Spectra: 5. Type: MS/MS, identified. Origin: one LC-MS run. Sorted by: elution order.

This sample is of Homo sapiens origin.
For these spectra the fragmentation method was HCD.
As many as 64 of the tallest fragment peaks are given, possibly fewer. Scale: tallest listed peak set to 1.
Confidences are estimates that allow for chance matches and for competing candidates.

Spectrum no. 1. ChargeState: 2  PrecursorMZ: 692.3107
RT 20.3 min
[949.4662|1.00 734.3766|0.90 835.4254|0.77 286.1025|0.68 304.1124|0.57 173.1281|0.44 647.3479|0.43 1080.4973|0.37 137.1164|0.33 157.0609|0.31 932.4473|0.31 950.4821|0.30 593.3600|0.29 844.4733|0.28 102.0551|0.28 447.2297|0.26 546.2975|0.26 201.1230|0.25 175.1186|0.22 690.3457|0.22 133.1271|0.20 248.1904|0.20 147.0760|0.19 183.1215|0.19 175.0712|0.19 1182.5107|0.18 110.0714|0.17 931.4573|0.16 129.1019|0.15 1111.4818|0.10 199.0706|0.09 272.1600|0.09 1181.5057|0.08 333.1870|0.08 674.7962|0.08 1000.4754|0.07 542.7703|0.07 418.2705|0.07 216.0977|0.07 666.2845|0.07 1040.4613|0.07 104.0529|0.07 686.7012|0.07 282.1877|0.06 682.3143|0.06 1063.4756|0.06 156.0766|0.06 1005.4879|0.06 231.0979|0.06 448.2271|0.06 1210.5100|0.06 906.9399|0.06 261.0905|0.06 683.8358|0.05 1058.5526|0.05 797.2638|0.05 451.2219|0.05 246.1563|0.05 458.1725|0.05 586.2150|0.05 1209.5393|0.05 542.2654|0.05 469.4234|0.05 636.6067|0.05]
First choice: SSEMNTSTVNSAR
Conf.: 99%
Calculated mass: 1382.6096 Da
Intensity explained: 65%
Backbone bonds with an ion: 11 of 12
Source protein: Lamin-B1 (LMNB1, P20700)
Taxon: Homo sapiens
Precursor neutral mass: 1382.607 Da
Residues the ladder does not order: none
Assigned peaks:
m/z 949.4662: y9+
m/z 734.3766: y7+
m/z 835.4254: y8+
m/z 286.1025: b3-H2O+
m/z 304.1124: b3+
m/z 173.1281: int. TV-CO
m/z 647.3479: y6+
m/z 1080.4973: y10+
m/z 157.0609: b2-H2O+
m/z 932.4473: y9-NH3+
m/z 102.0551: Imm-E
m/z 447.2297: y4+
m/z 546.2975: y5+
m/z 201.1230: int. TV
m/z 175.1186: y1+
m/z 147.0760: a2+
m/z 175.0712: b2+
m/z 931.4573: y9-H2O+
m/z 333.1870: y3+
m/z 216.0977: int. NT
m/z 104.0529: Imm-M
m/z 1063.4756: y10-NH3+
m/z 261.0905: int. EM
m/z 246.1563: y2+
m/z 1209.5393: y11+

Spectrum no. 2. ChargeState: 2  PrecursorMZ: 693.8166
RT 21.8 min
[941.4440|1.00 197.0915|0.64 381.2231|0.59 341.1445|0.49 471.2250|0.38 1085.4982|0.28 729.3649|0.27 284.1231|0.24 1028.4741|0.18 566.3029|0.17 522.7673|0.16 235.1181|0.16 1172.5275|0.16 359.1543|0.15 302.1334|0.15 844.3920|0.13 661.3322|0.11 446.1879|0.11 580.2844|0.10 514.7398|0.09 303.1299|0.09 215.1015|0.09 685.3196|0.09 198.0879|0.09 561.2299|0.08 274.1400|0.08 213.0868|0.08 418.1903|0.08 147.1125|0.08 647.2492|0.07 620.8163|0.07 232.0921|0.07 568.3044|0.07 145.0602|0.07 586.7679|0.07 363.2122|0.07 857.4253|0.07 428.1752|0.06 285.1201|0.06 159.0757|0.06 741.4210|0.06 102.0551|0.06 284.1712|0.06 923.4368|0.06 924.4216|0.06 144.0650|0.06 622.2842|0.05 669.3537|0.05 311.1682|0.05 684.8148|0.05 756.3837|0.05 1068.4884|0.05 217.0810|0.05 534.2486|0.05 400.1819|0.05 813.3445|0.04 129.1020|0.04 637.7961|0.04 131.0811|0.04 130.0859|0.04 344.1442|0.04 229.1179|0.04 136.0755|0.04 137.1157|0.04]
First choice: [Acetyl]-TASGSPDYGQPHK
Conf.: 99%
Calculated mass: 1385.6212 Da
Intensity explained: 82%
Backbone bonds with an ion: 11 of 12
Source protein: Friend leukemia integration 1 transcription factor (FLI1, Q01543)
Taxon: Homo sapiens
Precursor neutral mass: 1385.619 Da
Residues the ladder does not order: G9-Q10
Assigned peaks:
m/z 941.4440: y8+
m/z 197.0915: b2-H2O+
m/z 381.2231: y3+
m/z 341.1445: b4-H2O+
m/z 471.2250: y8++
m/z 1085.4982: y10+
m/z 729.3649: y6+
m/z 284.1231: b3-H2O+
m/z 1028.4741: y9+
m/z 566.3029: y5+
m/z 235.1181: int. PH
m/z 1172.5275: y11+
m/z 359.1543: b4+
m/z 302.1334: b3+
m/z 844.3920: y7+
m/z 446.1879: b5+
m/z 514.7398: y9++
m/z 303.1299: int. ASGS
m/z 215.1015: b2+
m/z 685.3196: precursor-H2O++ iso1
m/z 561.2299: int. PDYGQ
m/z 274.1400: a3+
m/z 213.0868: int. PD
m/z 418.1903: a5+
m/z 147.1125: y1+
m/z 232.0921: int. SGS
m/z 145.0602: int. SG
m/z 586.7679: y11++
m/z 363.2122: y3-H2O+
m/z 428.1752: b5-H2O+
m/z 159.0757: int. AS
m/z 284.1712: y2+
m/z 923.4368: y8-H2O+
m/z 924.4216: y8-NH3+
m/z 144.0650: b1+
m/z 622.2842: y12++
m/z 684.8148: precursor-H2O++
m/z 534.2486: y10-H2O++
m/z 129.1020: y1-H2O+
m/z 131.0811: int. AS-CO
m/z 130.0859: y1-NH3+
m/z 136.0755: Imm-Y

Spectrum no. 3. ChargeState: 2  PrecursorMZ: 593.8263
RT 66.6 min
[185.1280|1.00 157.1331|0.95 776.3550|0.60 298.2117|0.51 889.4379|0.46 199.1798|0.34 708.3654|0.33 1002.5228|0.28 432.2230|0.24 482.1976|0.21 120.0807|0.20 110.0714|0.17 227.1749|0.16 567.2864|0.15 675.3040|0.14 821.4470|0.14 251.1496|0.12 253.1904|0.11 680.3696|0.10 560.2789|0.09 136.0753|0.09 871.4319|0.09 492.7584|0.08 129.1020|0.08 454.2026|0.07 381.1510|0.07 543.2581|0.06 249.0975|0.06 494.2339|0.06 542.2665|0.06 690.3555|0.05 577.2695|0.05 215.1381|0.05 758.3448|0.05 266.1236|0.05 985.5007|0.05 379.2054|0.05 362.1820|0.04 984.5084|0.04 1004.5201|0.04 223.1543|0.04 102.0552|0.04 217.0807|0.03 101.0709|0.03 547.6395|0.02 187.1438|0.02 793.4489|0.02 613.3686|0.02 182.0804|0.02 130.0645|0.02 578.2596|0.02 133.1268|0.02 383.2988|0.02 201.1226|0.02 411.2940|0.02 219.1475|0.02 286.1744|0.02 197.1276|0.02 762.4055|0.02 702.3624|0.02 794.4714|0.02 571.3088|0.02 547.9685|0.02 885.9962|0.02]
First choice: ALLLTDQHLY
Conf.: 99%
Calculated mass: 1185.6394 Da
Intensity explained: 78%
Backbone bonds with an ion: 7 of 9
Source protein: Unconventional myosin-Ig (MYO1G, B0I1T2)
Taxon: Homo sapiens
Precursor neutral mass: 1185.638 Da
Residues the ladder does not order: A1-L2, H8-L9
Assigned peaks:
m/z 185.1280: b2+
m/z 157.1331: a2+
m/z 776.3550: y6+
m/z 298.2117: b3+
m/z 889.4379: y7+
m/z 199.1798: int. LL-CO
m/z 1002.5228: y8+
m/z 432.2230: y3+
m/z 482.1976: int. TDQH
m/z 110.0714: Imm-H
m/z 227.1749: int. LL
m/z 675.3040: y5+
m/z 251.1496: int. HL
m/z 560.2789: y4+
m/z 136.0753: Imm-Y
m/z 871.4319: y7-H2O+
m/z 492.7584: y8-H2O++
m/z 381.1510: int. DQH
m/z 543.2581: y4-NH3+
m/z 494.2339: int. DQHL
m/z 542.2665: y4-H2O+
m/z 215.1381: int. LT
m/z 758.3448: y6-H2O+
m/z 266.1236: int. QH
m/z 985.5007: y8-NH3+
m/z 379.2054: int. QHL
m/z 984.5084: y8-H2O+
m/z 223.1543: int. HL-CO
m/z 217.0807: int. TD
m/z 101.0709: Imm-Q
m/z 187.1438: int. LT-CO
m/z 182.0804: y1+
m/z 383.2988: a4+
m/z 411.2940: b4+
m/z 197.1276: int. LT-H2O

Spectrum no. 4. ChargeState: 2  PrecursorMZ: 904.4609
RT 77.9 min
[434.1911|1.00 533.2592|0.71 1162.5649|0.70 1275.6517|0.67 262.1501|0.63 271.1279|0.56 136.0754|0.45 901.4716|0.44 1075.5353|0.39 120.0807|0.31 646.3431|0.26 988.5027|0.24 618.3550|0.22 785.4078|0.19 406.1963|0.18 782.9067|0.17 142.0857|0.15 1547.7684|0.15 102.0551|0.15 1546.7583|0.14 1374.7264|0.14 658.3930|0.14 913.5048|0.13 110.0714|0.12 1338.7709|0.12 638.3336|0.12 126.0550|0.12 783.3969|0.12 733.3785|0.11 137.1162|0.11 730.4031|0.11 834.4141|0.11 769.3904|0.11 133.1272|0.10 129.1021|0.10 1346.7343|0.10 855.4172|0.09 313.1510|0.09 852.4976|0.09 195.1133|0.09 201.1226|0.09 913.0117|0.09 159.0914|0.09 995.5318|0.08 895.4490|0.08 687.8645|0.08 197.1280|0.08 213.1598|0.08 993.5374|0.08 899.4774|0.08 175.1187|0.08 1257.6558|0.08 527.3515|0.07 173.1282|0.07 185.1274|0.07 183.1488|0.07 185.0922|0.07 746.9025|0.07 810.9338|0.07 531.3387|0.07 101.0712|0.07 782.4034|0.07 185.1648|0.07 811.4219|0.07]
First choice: [Acetyl]-VEYVLSSSPADKLDSR
Conf.: 99%
Calculated mass: 1806.9000 Da
Intensity explained: 69%
Backbone bonds with an ion: 12 of 15
Source protein: Pumilio homolog 2 (PUM2, Q8TB72)
Taxon: Homo sapiens
Precursor neutral mass: 1806.907 Da
Residues the ladder does not order: P9-A10, K12-D14
Assigned peaks:
m/z 434.1911: b3+
m/z 533.2592: b4+
m/z 1162.5649: y11+
m/z 1275.6517: y12+
m/z 262.1501: y2+
m/z 271.1279: b2+
m/z 136.0754: Imm-Y
m/z 901.4716: y8+
m/z 1075.5353: b10+
m/z 646.3431: b5+
m/z 988.5027: y9+
m/z 618.3550: y5+
m/z 406.1963: a3+
m/z 142.0857: b1+
m/z 1547.7684: b14+ iso1
m/z 102.0551: Imm-E
m/z 1546.7583: b14+
m/z 1374.7264: y13+
m/z 638.3336: y12++
m/z 733.3785: b6+
m/z 769.3904: y14++
m/z 201.1226: int. LS
m/z 895.4490: precursor-H2O++
m/z 687.8645: y13++
m/z 213.1598: int. VL
m/z 175.1187: y1+
m/z 173.1282: int. LS-CO
m/z 185.0922: int. SP
m/z 185.1648: int. VL-CO

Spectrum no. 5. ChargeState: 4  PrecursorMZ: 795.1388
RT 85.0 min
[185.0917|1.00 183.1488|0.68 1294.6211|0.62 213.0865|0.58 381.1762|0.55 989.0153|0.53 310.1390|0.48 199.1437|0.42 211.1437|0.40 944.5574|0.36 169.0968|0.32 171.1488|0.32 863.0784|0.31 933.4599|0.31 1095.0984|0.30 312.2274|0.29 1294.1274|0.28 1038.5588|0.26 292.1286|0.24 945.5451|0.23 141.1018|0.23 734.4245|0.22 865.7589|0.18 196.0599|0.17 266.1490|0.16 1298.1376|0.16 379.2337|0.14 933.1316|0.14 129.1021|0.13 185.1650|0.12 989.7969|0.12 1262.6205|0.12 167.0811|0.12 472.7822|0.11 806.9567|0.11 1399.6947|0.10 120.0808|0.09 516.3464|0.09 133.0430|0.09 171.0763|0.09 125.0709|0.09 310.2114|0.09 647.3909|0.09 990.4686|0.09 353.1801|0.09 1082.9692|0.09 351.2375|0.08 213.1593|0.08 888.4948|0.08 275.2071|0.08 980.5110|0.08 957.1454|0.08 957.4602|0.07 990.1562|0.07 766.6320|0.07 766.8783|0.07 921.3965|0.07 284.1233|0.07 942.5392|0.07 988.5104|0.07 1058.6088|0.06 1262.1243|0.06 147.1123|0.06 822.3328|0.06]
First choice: DPPAPLPLVIWHGM[Oxidation]GDSC[Carbamidomethyl]C[Carbamidomethyl]NPLSMGAIKK
Conf.: 90%
Calculated mass: 3176.5279 Da
Intensity explained: 43%
Backbone bonds with an ion: 13 of 28
Source protein: Palmitoyl-protein thioesterase 1 (PPT1, P50897)
Taxon: Homo sapiens
Precursor neutral mass: 3176.526 Da
Residues the ladder does not order: D1-P2, P5-L6, P7-I10, W11-H12, G13-C19, P21-L22, G25-I27
Assigned peaks:
m/z 185.0917: a2+
m/z 213.0865: b2+
m/z 381.1762: b4+
m/z 310.1390: b3+
m/z 944.5574: y9+
m/z 863.0784: y23+++
m/z 933.4599: y25+++ iso1
m/z 292.1286: b3-H2O+
m/z 734.4245: y7+
m/z 266.1490: int. PPA
m/z 379.2337: int. PAPL
m/z 933.1316: y25+++
m/z 129.1021: y1-H2O+
m/z 472.7822: y9++
m/z 516.3464: y5+
m/z 133.0430: Imm-C(cam)
m/z 310.2114: int. PLV
m/z 647.3909: y6+
m/z 353.1801: a4+
m/z 1082.9692: y19++
m/z 275.2071: y2+
m/z 921.3965: y17++
m/z 1058.6088: y10+
m/z 147.1123: y1+